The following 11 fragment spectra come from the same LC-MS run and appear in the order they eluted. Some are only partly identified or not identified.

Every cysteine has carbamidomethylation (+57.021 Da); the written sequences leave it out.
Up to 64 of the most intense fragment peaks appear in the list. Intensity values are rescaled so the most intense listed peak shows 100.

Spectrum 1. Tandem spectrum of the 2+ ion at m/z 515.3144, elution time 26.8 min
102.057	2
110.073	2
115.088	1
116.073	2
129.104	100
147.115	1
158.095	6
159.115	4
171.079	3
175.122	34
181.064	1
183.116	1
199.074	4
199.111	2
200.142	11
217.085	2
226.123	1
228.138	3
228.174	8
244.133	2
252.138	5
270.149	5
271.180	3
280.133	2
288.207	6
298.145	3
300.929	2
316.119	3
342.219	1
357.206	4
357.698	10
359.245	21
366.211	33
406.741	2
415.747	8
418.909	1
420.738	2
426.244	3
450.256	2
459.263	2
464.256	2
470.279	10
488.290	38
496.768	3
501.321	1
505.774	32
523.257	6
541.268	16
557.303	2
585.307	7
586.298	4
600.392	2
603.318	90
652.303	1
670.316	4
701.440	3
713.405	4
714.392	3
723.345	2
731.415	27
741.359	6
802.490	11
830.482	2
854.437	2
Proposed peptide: NITTVTRPK - favoured, 75%; or KAVKQAEQK - outside chance, 5%; or something else - outside chance, 20%
Another sequence also explains some of the peaks.
Fragment matches, taking the likeliest candidate:
102.057	2	?
110.073	2	?
115.088	1	?
116.073	2	?
129.104	100	y1-H2O
147.115	1	y1
158.095	6	?
159.115	4	?
171.079	3	?
175.122	34	?
181.064	1	?
183.116	1	?
199.074	4	?
199.111	2	?
200.142	11	a2
217.085	2	?
226.123	1	?
228.138	3	b2
228.174	8	?
244.133	2	?
252.138	5	?
270.149	5	?
271.180	3	?
280.133	2	?
288.207	6	?
298.145	3	?
300.929	2	?
316.119	3	?
342.219	1	y6-H2O(2+)
357.206	4	?
357.698	10	?
359.245	21	?
366.211	33	?
406.741	2	?
415.747	8	?
418.909	1	?
420.738	2	?
426.244	3	?
450.256	2	?
459.263	2	?
464.256	2	?
470.279	10	?
488.290	38	?
496.768	3	?
501.321	1	y4
505.774	32	?
523.257	6	?
541.268	16	?
557.303	2	?
585.307	7	?
586.298	4	?
600.392	2	y5
603.318	90	?
652.303	1	?
670.316	4	?
701.440	3	y6
713.405	4	?
714.392	3	?
723.345	2	?
731.415	27	?
741.359	6	?
802.490	11	y7
830.482	2	?
854.437	2	?

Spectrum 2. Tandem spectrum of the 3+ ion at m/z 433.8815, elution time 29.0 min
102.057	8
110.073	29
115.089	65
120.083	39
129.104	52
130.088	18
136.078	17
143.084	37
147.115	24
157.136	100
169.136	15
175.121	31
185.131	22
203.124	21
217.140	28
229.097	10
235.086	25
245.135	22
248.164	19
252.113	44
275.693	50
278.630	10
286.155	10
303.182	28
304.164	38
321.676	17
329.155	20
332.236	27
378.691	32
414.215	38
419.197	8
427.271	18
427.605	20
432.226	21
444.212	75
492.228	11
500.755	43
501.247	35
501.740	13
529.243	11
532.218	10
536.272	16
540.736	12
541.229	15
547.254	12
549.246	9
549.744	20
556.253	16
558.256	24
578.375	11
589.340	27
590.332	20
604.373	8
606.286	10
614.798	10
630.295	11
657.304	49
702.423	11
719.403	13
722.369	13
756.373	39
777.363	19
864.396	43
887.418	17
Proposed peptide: no confident match

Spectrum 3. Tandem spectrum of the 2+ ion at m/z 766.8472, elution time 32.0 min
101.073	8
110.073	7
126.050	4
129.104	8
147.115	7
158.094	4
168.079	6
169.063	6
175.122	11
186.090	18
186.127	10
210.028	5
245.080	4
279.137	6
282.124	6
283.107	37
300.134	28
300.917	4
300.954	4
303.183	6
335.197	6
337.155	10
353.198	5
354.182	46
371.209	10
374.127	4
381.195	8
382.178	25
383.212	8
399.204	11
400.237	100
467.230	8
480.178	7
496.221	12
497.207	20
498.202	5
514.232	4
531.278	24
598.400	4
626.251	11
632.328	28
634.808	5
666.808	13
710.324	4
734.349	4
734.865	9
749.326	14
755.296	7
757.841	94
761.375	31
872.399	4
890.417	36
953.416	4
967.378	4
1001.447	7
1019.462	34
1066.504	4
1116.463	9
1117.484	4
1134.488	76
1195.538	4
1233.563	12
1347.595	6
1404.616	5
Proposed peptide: QGNVDEEETMPGAR - secure, 99%
Precursor error: +14.7 ppm
Fragment matches:
101.073	8	a1
110.073	7	?
126.050	4	?
129.104	8	?
147.115	7	?
158.094	4	a2
168.079	6	b2-H2O
169.063	6	b2-NH3
175.122	11	y1
186.090	18	b2
186.127	10	?
210.028	5	?
245.080	4	internal-DE
279.137	6	?
282.124	6	b3-H2O
283.107	37	b3-NH3
300.134	28	b3
300.917	4	?
300.954	4	?
303.183	6	y3
335.197	6	?
337.155	10	?
353.198	5	?
354.182	46	?
371.209	10	a4
374.127	4	internal-DEE
381.195	8	b4-H2O
382.178	25	b4-NH3
383.212	8	y4-NH3
399.204	11	b4
400.237	100	y4
467.230	8	?
480.178	7	?
496.221	12	b5-H2O
497.207	20	b5-NH3
498.202	5	?
514.232	4	b5
531.278	24	y5
598.400	4	?
626.251	11	b6-NH3
632.328	28	y6
634.808	5	?
666.808	13	?
710.324	4	?
734.349	4	?
734.865	9	?
749.326	14	?
755.296	7	b7-NH3
757.841	94	parent-H2O(2+)
761.375	31	y7
872.399	4	y8-H2O
890.417	36	y8
953.416	4	?
967.378	4	?
1001.447	7	y9-H2O
1019.462	34	y9
1066.504	4	?
1116.463	9	?
1117.484	4	?
1134.488	76	y10
1195.538	4	?
1233.563	12	y11
1347.595	6	y12
1404.616	5	y13

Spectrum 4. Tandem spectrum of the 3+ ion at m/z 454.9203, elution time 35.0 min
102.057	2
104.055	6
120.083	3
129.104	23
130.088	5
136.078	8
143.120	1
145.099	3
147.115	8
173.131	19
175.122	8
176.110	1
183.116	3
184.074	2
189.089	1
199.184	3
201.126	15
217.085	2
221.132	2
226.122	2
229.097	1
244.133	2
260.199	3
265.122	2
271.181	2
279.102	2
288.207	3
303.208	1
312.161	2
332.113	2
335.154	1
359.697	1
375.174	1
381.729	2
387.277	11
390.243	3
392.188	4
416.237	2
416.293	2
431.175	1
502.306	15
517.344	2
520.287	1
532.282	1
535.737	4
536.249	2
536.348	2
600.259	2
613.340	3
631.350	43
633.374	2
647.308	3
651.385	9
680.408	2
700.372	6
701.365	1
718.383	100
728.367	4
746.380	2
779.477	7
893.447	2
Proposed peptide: IIDKFVN[Deamidated]GEQAK - probable, 85%; or something else - outside chance, 15%
Precursor error: +14.6 ppm
Fragment matches:
102.057	2	immonium E
104.055	6	?
120.083	3	immonium F
129.104	23	y1-H2O
130.088	5	y1-NH3
136.078	8	?
143.120	1	?
145.099	3	?
147.115	8	y1
173.131	19	?
175.122	8	?
176.110	1	?
183.116	3	?
184.074	2	?
189.089	1	?
199.184	3	a2
201.126	15	y2-NH3
217.085	2	?
221.132	2	?
226.122	2	?
229.097	1	?
244.133	2	?
260.199	3	?
265.122	2	?
271.181	2	?
279.102	2	?
288.207	3	?
303.208	1	?
312.161	2	?
332.113	2	?
335.154	1	?
359.697	1	?
375.174	1	?
381.729	2	?
387.277	11	?
390.243	3	?
392.188	4	?
416.237	2	b7(2+)
416.293	2	?
431.175	1	?
502.306	15	?
517.344	2	?
520.287	1	?
532.282	1	y5
535.737	4	?
536.249	2	?
536.348	2	?
600.259	2	?
613.340	3	?
631.350	43	?
633.374	2	?
647.308	3	y6
651.385	9	?
680.408	2	?
700.372	6	?
701.365	1	?
718.383	100	?
728.367	4	y7-H2O
746.380	2	y7
779.477	7	?
893.447	2	y8

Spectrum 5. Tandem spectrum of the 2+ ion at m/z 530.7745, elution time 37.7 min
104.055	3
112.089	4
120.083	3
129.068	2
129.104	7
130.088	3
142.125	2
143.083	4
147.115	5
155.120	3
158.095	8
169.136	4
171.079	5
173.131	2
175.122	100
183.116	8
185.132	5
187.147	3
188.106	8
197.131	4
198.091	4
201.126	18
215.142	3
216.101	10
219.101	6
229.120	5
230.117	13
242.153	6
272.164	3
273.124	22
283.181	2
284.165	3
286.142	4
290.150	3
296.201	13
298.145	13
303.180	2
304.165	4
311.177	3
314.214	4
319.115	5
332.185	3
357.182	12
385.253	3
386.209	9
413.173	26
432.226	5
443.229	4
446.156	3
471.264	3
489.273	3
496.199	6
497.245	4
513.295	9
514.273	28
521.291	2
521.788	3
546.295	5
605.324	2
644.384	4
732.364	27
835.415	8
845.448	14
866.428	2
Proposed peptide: NTLGELEER - secure, 99%
Precursor error: +13.9 ppm
Fragment matches:
104.055	3	?
112.089	4	immonium R-NH3
120.083	3	?
129.068	2	?
129.104	7	?
130.088	3	?
142.125	2	?
143.083	4	?
147.115	5	?
155.120	3	?
158.095	8	y1-NH3
169.136	4	?
171.079	5	?
173.131	2	?
175.122	100	y1
183.116	8	?
185.132	5	?
187.147	3	?
188.106	8	a2
197.131	4	?
198.091	4	b2-H2O
201.126	18	?
215.142	3	?
216.101	10	b2
219.101	6	?
229.120	5	?
230.117	13	?
242.153	6	?
272.164	3	internal-TLG
273.124	22	?
283.181	2	?
284.165	3	?
286.142	4	?
290.150	3	?
296.201	13	?
298.145	13	?
303.180	2	?
304.165	4	y2
311.177	3	b3-H2O
314.214	4	?
319.115	5	?
332.185	3	?
357.182	12	?
385.253	3	?
386.209	9	b4
413.173	26	?
432.226	5	?
443.229	4	?
446.156	3	?
471.264	3	?
489.273	3	?
496.199	6	?
497.245	4	b5-H2O
513.295	9	?
514.273	28	?
521.291	2	?
521.788	3	?
546.295	5	y4
605.324	2	?
644.384	4	?
732.364	27	y6
835.415	8	?
845.448	14	y7
866.428	2	?

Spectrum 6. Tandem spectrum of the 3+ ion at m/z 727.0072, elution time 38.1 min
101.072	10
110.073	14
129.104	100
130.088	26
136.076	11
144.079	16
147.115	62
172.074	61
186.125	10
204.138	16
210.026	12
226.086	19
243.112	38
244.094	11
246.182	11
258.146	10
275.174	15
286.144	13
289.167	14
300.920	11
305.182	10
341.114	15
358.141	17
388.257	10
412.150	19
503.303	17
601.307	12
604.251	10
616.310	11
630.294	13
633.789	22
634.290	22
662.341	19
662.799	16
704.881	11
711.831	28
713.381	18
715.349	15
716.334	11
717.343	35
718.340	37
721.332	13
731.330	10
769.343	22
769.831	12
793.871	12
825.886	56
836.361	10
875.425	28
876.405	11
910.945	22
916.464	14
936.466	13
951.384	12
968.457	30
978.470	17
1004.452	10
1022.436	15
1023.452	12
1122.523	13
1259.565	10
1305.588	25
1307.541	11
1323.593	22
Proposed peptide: NGADAVIDYHDNM[Oxidation]TEQLQK as its M+1 isotope - secure, 99%
Fragment matches:
101.072	10	immonium Q
110.073	14	immonium H
129.104	100	y1-H2O
130.088	26	y1-NH3
136.076	11	immonium Y
144.079	16	a2
147.115	62	y1
172.074	61	b2
186.125	10	?
204.138	16	?
210.026	12	?
226.086	19	b3-NH3
243.112	38	b3
244.094	11	internal-GAD
246.182	11	?
258.146	10	y2-NH3
275.174	15	y2
286.144	13	internal-DAV
289.167	14	?
300.920	11	?
305.182	10	?
341.114	15	b4-NH3
358.141	17	b4
388.257	10	y3
412.150	19	b5-NH3
503.303	17	?
601.307	12	?
604.251	10	?
616.310	11	?
630.294	13	y10(2+)
633.789	22	?
634.290	22	?
662.341	19	?
662.799	16	?
704.881	11	?
711.831	28	y11(2+)
713.381	18	?
715.349	15	?
716.334	11	?
717.343	35	?
718.340	37	?
721.332	13	?
731.330	10	?
769.343	22	y12(2+)
769.831	12	?
793.871	12	?
825.886	56	y13(2+)
836.361	10	?
875.425	28	y14(2+)
876.405	11	?
910.945	22	y15(2+)
916.464	14	?
936.466	13	?
951.384	12	?
968.457	30	y16(2+)
978.470	17	?
1004.452	10	?
1022.436	15	?
1023.452	12	?
1122.523	13	y9
1259.565	10	?
1305.588	25	?
1307.541	11	?
1323.593	22	?

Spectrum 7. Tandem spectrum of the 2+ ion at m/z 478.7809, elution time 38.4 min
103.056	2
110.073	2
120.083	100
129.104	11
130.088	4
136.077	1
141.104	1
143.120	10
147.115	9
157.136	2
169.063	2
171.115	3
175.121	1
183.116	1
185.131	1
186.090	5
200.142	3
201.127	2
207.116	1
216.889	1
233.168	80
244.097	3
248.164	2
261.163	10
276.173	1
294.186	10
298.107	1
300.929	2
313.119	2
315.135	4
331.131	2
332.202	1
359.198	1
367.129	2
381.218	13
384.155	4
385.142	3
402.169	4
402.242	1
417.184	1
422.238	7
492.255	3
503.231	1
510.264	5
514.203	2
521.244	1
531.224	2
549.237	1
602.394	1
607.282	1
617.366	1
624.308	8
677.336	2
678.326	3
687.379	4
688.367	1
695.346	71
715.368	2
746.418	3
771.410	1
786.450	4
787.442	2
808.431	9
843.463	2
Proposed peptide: IPEELVTR - outside chance, 30%; or something else - favoured, 70%
Fragment matches:
103.056	2	?
110.073	2	?
120.083	100	?
129.104	11	?
130.088	4	?
136.077	1	?
141.104	1	?
143.120	10	?
147.115	9	?
157.136	2	?
169.063	2	?
171.115	3	?
175.121	1	y1
183.116	1	?
185.131	1	?
186.090	5	?
200.142	3	?
201.127	2	?
207.116	1	?
216.889	1	?
233.168	80	?
244.097	3	?
248.164	2	?
261.163	10	?
276.173	1	y2
294.186	10	?
298.107	1	?
300.929	2	?
313.119	2	?
315.135	4	?
331.131	2	?
332.202	1	?
359.198	1	?
367.129	2	?
381.218	13	?
384.155	4	?
385.142	3	?
402.169	4	?
402.242	1	?
417.184	1	?
422.238	7	y7(2+)
492.255	3	?
503.231	1	?
510.264	5	?
514.203	2	?
521.244	1	?
531.224	2	?
549.237	1	?
602.394	1	?
607.282	1	?
617.366	1	y5
624.308	8	?
677.336	2	?
678.326	3	?
687.379	4	?
688.367	1	?
695.346	71	?
715.368	2	?
746.418	3	y6
771.410	1	?
786.450	4	?
787.442	2	?
808.431	9	?
843.463	2	y7

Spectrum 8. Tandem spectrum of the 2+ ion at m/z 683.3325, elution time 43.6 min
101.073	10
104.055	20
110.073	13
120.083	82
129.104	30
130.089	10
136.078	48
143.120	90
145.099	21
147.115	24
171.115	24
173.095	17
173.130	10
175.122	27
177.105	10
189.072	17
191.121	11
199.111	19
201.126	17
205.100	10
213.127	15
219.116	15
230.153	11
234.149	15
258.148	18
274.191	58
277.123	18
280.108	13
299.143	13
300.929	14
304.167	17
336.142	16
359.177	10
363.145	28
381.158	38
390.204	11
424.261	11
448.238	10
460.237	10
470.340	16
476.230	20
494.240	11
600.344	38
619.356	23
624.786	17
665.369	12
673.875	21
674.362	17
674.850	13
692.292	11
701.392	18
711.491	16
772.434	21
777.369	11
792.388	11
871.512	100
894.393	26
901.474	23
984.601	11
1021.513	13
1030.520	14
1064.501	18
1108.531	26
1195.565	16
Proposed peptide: MGFEEATPIQS[Formyl]K - uncertain, 55%; or something else - uncertain, 45%
Fragment matches:
101.073	10	immonium Q
104.055	20	immonium M
110.073	13	?
120.083	82	immonium F
129.104	30	y1-H2O
130.089	10	y1-NH3
136.078	48	?
143.120	90	?
145.099	21	?
147.115	24	y1
171.115	24	?
173.095	17	?
173.130	10	?
175.122	27	?
177.105	10	?
189.072	17	b2
191.121	11	?
199.111	19	?
201.126	17	?
205.100	10	?
213.127	15	?
219.116	15	?
230.153	11	?
234.149	15	?
258.148	18	?
274.191	58	?
277.123	18	?
280.108	13	?
299.143	13	?
300.929	14	?
304.167	17	?
336.142	16	b3
359.177	10	?
363.145	28	?
381.158	38	?
390.204	11	y3
424.261	11	?
448.238	10	?
460.237	10	?
470.340	16	?
476.230	20	?
494.240	11	?
600.344	38	y5
619.356	23	?
624.786	17	?
665.369	12	?
673.875	21	?
674.362	17	?
674.850	13	?
692.292	11	?
701.392	18	y6
711.491	16	?
772.434	21	y7
777.369	11	?
792.388	11	?
871.512	100	?
894.393	26	?
901.474	23	y8
984.601	11	?
1021.513	13	?
1030.520	14	y9
1064.501	18	?
1108.531	26	?
1195.565	16	?

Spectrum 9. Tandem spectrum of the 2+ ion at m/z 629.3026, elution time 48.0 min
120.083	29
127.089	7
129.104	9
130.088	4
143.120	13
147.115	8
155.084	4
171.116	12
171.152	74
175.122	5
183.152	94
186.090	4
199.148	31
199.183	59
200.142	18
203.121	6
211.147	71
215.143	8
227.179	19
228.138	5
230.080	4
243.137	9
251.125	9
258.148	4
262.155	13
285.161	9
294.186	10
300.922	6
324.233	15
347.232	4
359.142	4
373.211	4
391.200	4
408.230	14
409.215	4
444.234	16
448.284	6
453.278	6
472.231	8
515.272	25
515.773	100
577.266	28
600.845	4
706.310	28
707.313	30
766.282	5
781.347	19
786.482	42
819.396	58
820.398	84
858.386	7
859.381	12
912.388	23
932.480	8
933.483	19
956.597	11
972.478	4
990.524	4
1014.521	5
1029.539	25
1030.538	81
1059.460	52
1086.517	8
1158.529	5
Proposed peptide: VVFMD[Dehydrated]SSTDFK - outside chance, 30%; or VVFMDSST[Dehydrated]DFK - outside chance, 20%; or VVFMDS[Dehydrated]STDFK - outside chance, 15%; or VVFMDSS[Dehydrated]TDFK - outside chance, 15%; or something else - outside chance, 20%
Positional isomers that this scan does not fully resolve.
Fragment matches, taking the likeliest candidate:
120.083	29	immonium F
127.089	7	?
129.104	9	y1-H2O
130.088	4	y1-NH3
143.120	13	?
147.115	8	y1
155.084	4	?
171.116	12	?
171.152	74	a2
175.122	5	?
183.152	94	?
186.090	4	?
199.148	31	b2
199.183	59	?
200.142	18	?
203.121	6	?
211.147	71	?
215.143	8	?
227.179	19	?
228.138	5	?
230.080	4	?
243.137	9	?
251.125	9	?
258.148	4	?
262.155	13	?
285.161	9	?
294.186	10	y2
300.922	6	?
324.233	15	?
347.232	4	?
359.142	4	?
373.211	4	?
391.200	4	y3-H2O
408.230	14	?
409.215	4	y3
444.234	16	?
448.284	6	?
453.278	6	?
472.231	8	?
515.272	25	?
515.773	100	?
577.266	28	?
600.845	4	?
706.310	28	?
707.313	30	?
766.282	5	?
781.347	19	y7
786.482	42	?
819.396	58	?
820.398	84	?
858.386	7	?
859.381	12	?
912.388	23	y8
932.480	8	?
933.483	19	?
956.597	11	?
972.478	4	?
990.524	4	?
1014.521	5	?
1029.539	25	?
1030.538	81	?
1059.460	52	y9
1086.517	8	?
1158.529	5	y10

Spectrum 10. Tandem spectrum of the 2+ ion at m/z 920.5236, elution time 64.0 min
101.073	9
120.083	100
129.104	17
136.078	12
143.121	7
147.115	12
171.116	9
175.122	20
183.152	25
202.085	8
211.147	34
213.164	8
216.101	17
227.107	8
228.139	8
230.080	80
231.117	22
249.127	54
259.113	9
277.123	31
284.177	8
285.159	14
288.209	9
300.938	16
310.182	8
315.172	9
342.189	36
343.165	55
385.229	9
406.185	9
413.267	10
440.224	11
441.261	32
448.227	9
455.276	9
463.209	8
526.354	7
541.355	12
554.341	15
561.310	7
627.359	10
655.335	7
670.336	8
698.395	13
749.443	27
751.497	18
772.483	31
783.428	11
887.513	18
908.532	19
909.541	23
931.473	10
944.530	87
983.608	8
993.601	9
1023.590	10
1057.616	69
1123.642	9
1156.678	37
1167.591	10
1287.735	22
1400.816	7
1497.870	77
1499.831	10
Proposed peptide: NDIPLMVLGN[Deamidated]GSNLIIR - secure, 98%
Precursor error: +21.9 ppm
Fragment matches:
101.073	9	?
120.083	100	?
129.104	17	?
136.078	12	?
143.121	7	?
147.115	12	?
171.116	9	?
175.122	20	y1
183.152	25	?
202.085	8	a2
211.147	34	?
213.164	8	?
216.101	17	?
227.107	8	?
228.139	8	?
230.080	80	b2
231.117	22	?
249.127	54	?
259.113	9	?
277.123	31	?
284.177	8	?
285.159	14	?
288.209	9	y2
300.938	16	?
310.182	8	?
315.172	9	a3
342.189	36	internal-PLM
343.165	55	b3
385.229	9	?
406.185	9	?
413.267	10	?
440.224	11	b4
441.261	32	internal-PLMV
448.227	9	?
455.276	9	internal-IPLM
463.209	8	?
526.354	7	?
541.355	12	?
554.341	15	internal-PLMVL
561.310	7	?
627.359	10	?
655.335	7	?
670.336	8	?
698.395	13	?
749.443	27	y14(2+)
751.497	18	?
772.483	31	y7
783.428	11	?
887.513	18	y8
908.532	19	?
909.541	23	?
931.473	10	?
944.530	87	y9
983.608	8	?
993.601	9	?
1023.590	10	?
1057.616	69	y10
1123.642	9	?
1156.678	37	y11
1167.591	10	?
1287.735	22	y12
1400.816	7	y13
1497.870	77	y14
1499.831	10	?

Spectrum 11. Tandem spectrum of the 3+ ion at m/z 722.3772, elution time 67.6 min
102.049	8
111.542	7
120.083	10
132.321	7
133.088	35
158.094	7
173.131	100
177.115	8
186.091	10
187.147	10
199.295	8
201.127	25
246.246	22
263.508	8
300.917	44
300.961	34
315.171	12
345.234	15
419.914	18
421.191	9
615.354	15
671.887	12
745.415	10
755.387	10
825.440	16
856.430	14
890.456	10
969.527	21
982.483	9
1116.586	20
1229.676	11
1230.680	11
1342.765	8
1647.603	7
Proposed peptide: SINAECFIIFLTSHADLGR as its M+1 isotope - secure, 99%
Fragment matches:
102.049	8	?
111.542	7	?
120.083	10	immonium F
132.321	7	?
133.088	35	?
158.094	7	y1-NH3
173.131	100	a2
177.115	8	?
186.091	10	internal-NA
187.147	10	?
199.295	8	?
201.127	25	b2
246.246	22	?
263.508	8	?
300.917	44	?
300.961	34	?
315.171	12	b3
345.234	15	y3
419.914	18	?
421.191	9	?
615.354	15	y11(2+)
671.887	12	y12(2+)
745.415	10	y13(2+)
755.387	10	y7
825.440	16	y14(2+)
856.430	14	y8
890.456	10	?
969.527	21	y9
982.483	9	y17(2+)
1116.586	20	y10
1229.676	11	y11
1230.680	11	y11 13C
1342.765	8	y12
1647.603	7	?

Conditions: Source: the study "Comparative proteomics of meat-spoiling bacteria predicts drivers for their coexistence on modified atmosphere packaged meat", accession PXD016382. Sample details: material: bacterial cells; medium: meat simulation medium; time: exponential growth phase. Peptides were generated by digestion with trypsin. Fragment spectra were generated by HCD and measured on Q Exactive HF-X.